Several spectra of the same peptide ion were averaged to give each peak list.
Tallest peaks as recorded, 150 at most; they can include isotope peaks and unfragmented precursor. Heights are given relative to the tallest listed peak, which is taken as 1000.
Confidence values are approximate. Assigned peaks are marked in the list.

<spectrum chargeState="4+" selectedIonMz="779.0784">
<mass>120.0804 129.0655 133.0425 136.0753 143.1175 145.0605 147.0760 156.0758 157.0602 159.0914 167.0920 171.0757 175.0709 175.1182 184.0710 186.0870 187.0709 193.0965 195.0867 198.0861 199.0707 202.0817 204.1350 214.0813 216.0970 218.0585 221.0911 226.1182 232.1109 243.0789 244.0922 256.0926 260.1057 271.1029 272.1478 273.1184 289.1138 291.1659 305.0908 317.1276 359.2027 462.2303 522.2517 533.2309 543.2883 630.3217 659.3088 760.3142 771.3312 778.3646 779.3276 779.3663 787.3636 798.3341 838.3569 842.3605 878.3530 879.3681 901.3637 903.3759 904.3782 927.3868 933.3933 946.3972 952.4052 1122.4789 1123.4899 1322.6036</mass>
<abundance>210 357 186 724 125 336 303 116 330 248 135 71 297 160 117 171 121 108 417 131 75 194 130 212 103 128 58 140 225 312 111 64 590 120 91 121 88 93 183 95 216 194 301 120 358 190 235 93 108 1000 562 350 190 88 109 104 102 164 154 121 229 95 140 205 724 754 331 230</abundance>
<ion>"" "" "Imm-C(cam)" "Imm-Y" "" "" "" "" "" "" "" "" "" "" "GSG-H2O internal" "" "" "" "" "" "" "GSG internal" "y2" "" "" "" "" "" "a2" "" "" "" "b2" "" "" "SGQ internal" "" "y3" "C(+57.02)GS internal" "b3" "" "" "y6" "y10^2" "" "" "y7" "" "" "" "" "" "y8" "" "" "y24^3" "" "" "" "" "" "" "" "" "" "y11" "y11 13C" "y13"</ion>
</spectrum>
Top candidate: VC(+57.02)GSGQTC(+57.02)GQHESTSSQSLGYDQHGSSSGK (prob. 90%)
Modifications: carbamidomethylation on C2 and carbamidomethylation on C8
Theoretical neutral mass: 3112.2847 Da
Matched intensity: 32%
Cleavages seen: 11 of 29
From protein: Filaggrin-2 (FLG2, Q5D862)
Order not shown by the fragments: V1-C2, S4-Q6, T7-Q17, S18-L19, Y21-D22, G25-S27, G29-K30

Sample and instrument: Source organism: Homo sapiens. Acquired with HCD fragmentation.